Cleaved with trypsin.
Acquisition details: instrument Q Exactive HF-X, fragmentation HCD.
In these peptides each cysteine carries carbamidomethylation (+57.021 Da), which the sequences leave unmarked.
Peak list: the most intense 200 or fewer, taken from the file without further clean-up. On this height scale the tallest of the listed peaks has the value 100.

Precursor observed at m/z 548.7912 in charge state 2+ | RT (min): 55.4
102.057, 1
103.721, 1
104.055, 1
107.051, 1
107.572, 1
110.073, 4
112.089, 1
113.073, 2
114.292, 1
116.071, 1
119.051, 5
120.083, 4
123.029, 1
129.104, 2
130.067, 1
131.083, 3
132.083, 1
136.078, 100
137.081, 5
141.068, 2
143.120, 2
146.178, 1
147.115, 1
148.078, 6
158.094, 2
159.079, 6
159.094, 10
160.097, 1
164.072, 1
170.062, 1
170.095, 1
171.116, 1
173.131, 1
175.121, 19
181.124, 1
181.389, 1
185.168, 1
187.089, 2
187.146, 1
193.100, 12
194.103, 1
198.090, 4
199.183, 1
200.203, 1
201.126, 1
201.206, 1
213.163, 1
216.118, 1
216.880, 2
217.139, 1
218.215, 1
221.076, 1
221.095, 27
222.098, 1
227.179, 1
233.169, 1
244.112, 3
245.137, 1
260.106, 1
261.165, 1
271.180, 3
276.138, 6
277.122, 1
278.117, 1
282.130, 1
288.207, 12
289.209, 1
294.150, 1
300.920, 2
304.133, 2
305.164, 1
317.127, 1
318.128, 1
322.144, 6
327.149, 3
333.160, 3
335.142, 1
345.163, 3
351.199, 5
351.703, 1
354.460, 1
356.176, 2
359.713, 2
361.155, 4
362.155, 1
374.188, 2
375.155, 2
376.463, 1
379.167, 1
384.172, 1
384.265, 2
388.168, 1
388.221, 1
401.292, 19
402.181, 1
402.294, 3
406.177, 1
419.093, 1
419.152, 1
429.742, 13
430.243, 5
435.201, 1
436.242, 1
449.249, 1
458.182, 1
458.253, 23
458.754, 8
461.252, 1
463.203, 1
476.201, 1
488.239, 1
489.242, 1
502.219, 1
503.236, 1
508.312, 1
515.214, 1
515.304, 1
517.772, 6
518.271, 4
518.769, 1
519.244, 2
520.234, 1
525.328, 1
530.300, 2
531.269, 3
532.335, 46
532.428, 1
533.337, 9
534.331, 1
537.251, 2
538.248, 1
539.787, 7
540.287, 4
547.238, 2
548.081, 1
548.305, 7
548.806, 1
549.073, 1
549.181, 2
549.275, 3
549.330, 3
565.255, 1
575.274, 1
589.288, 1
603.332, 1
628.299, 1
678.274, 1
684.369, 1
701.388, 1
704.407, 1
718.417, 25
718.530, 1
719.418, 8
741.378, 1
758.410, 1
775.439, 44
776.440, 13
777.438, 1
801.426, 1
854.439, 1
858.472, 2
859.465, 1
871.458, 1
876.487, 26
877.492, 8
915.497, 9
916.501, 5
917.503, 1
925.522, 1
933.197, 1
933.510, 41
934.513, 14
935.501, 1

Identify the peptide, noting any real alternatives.
YGTGWMLLR
Assignment confidence: very strong
Alternatives: none

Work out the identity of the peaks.
y1 (175.121), y2 (288.207), y3 (401.292), y4 (532.335), y5 (718.417), y5²⁺ (359.713), y6 (775.439), y6²⁺ (388.221), y7 (876.487), y8 (933.510), b2 (221.095), b3 (322.144), b4 (379.167), y1-NH3 (158.094), y2-NH3 (271.180), y3-NH3 (384.265), y4-NH3 (515.304), y5-NH3 (701.388), y5-NH3²⁺ (351.199), y6-NH3 (758.410), y7-H2O (858.472), y7-NH3 (859.465), y7-H2O²⁺ (429.742), y8-H2O (915.497), y8-H2O²⁺ (458.253), b3-H2O (304.133), b4-H2O (361.155), b6-H2O (678.274), a2 (193.100), a3 (294.150), p-H2O²⁺ (539.787), internal GT-CO (131.083), internal GT-H2O (141.068), internal GT (159.079), internal LL-CO (199.183), internal GW-CO (216.118), internal ML-CO (217.139), internal LL (227.179), internal GW (244.112), internal ML (245.137), internal TGW-H2O (327.149), internal TGW (345.163), internal GWM (375.155), internal GTGW (402.181), internal TGWM (476.201), internal GWML (488.239), M immonium (104.055), R-NH3 immonium (112.089), Y immonium (136.078), W immonium (159.094), Y immonium 13C (137.081), W immonium 13C (160.097), a2 13C (194.103), b2 13C (222.098), y2 13C (289.209), y5-NH3²⁺ 13C (351.703), b4-H2O 13C (362.155), y3 13C (402.294), y7-H2O²⁺ 13C (430.243), y8-H2O²⁺ 13C (458.754), y4 13C (533.337), p-H2O²⁺ 13C (540.287), y5 13C (719.418), y6 13C (776.440), y6 13C2 (777.438), y7 13C (877.492), y8-H2O 13C (916.501), y8-H2O 13C2 (917.503), y8 13C (934.513)